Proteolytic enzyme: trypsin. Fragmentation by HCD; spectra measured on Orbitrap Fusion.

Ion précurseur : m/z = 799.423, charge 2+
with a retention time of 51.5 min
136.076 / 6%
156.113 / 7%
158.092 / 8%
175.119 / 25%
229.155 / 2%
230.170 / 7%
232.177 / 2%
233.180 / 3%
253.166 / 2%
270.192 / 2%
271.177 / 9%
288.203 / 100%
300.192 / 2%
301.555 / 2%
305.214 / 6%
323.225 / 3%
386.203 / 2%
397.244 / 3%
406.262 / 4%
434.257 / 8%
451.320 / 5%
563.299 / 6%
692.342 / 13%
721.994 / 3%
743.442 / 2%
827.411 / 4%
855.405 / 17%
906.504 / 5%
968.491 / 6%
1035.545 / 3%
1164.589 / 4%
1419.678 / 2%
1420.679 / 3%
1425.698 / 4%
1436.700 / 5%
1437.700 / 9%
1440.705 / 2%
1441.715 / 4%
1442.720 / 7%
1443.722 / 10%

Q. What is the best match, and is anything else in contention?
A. [+304.2071]-EEEYLQVDLR [0.99]

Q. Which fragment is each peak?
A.
m/z 136.076: Y immonium
m/z 158.092: y1-NH3
m/z 175.119: y1
m/z 270.192: y2-H2O
m/z 271.177: y2-NH3
m/z 288.203: y2
m/z 305.214: intact tag
m/z 386.203: y3-NH3
m/z 406.262: a1
m/z 434.257: b1
m/z 563.299: b2
m/z 692.342: b3
m/z 743.442: y6
m/z 827.411: a4
m/z 855.405: b4
m/z 906.504: y7
m/z 968.491: b5
m/z 1035.545: y8
m/z 1164.589: y9

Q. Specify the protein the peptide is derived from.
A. Epithelial discoidin domain-containing receptor 1 (Ddr1, Q63474), residues 84 to 93.

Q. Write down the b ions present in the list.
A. b1, b2, b3, b4 and b5.

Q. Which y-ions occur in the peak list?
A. y1, y2, y6, y7, y8 and y9.